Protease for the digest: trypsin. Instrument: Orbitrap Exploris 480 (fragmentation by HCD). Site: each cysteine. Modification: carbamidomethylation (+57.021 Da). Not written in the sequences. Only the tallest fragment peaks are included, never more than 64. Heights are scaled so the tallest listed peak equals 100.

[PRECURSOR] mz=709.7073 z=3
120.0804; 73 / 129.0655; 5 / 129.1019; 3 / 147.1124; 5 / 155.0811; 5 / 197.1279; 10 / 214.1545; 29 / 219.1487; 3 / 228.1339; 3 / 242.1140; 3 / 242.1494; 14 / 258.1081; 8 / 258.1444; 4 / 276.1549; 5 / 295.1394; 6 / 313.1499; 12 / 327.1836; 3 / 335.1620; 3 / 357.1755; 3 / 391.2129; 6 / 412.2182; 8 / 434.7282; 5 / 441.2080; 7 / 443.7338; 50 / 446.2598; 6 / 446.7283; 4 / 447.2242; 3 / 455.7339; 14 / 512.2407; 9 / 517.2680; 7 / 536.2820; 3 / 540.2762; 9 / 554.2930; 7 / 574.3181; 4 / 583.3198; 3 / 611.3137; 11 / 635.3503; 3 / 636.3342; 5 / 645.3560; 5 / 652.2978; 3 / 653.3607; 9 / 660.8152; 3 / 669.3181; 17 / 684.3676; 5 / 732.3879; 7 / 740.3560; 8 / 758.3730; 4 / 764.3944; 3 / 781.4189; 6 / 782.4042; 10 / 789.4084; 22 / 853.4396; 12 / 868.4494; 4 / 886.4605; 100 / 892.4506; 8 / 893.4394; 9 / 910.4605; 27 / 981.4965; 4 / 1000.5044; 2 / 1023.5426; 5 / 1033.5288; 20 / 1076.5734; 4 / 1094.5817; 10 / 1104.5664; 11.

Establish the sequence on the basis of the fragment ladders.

The precursor ion (m/z 709.7073, charge 3+) has a neutral mass of 2126.100 Da.

In the y series, reading runs from the C-terminus and begins at water plus a proton (19.018):
y1 147.1124: +128.0946 = K
y2 276.1549: +129.0425 = E
y4 446.2598: +170.1049 = tentatively A + V, or G + L/I, order unknown
y5 574.3181: +128.0583 = Q
y6 645.3560: +71.0379 = A
y7 732.3879: +87.0319 = S
y8 789.4084: +57.0205 = G
y9 886.4605: +97.0521 = P
y10 1033.5288: +147.0683 = F
y11 1104.5664: +71.0376 = A
MH+ minus the last y ion: 1022.54 = residues not identified by this step

Beginning at a proton (1.007), read the b ions from the N-terminus:
b2 242.1494: +241.1421 = tentatively L/I + Q, order unknown
b ion 554.2930: +312.1436 = residues not identified by this step
b ion 653.3607: +99.0677 = V
b ion 781.4189: +128.0582 = Q
b ion 910.4605: +129.0416 = E
b ion 1023.5426: +113.0821 = L/I
b ion 1094.5817: +71.0391 = A

Reading, N- to C-terminus: [gap 241.1421][gap 312.1436]VQELAFPGSAQ[gap 170.1049]EK (unresolved stretches are given as masses). L stands for leucine or isoleucine, which have the same mass.

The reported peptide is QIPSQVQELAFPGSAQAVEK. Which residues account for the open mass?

241.1421: QI, 241.143 by calculation
312.1436: PSQ, 312.143 by calculation
170.1049: AV, 170.106 by calculation
The whole peptide comes to 2126.101 Da, against 2126.100 measured.

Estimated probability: 99%
Marked peaks:
* 120.0804 = imm. F
* 129.1019 = y1-H2O
* 147.1124 = y1
* 155.0811 = int PG
* 214.1545 = a2
* 228.1339 = int QV
* 242.1140 = int PGS
* 242.1494 = b2
* 258.1081 = int QE
* 258.1444 = y2-H2O
* 276.1549 = y2
* 295.1394 = int PSQ-H2O
* 313.1499 = int PSQ
* 357.1755 = int VQE
* 412.2182 = int PSQV
* 434.7282 = y9-H2O 2+
* 441.2080 = int PGSAQ
* 443.7338 = y9 2+
* 446.2598 = y4
* 517.2680 = y10 2+
* 536.2820 = b5-H2O
* 540.2762 = int PSQVQ
* 554.2930 = b5
* 574.3181 = y5
* 635.3503 = b6-H2O
* 636.3342 = b6-NH3
* 645.3560 = y6
* 653.3607 = b6
* 669.3181 = int PSQVQE
* 732.3879 = y7
* 764.3944 = b7-NH3
* 781.4189 = b7
* 789.4084 = y8
* 868.4494 = y9-H2O
* 886.4605 = y9
* 892.4506 = b8-H2O
* 893.4394 = b8-NH3
* 910.4605 = b8
* 1023.5426 = b9
* 1033.5288 = y10
* 1076.5734 = b10-H2O
* 1094.5817 = b10
* 1104.5664 = y11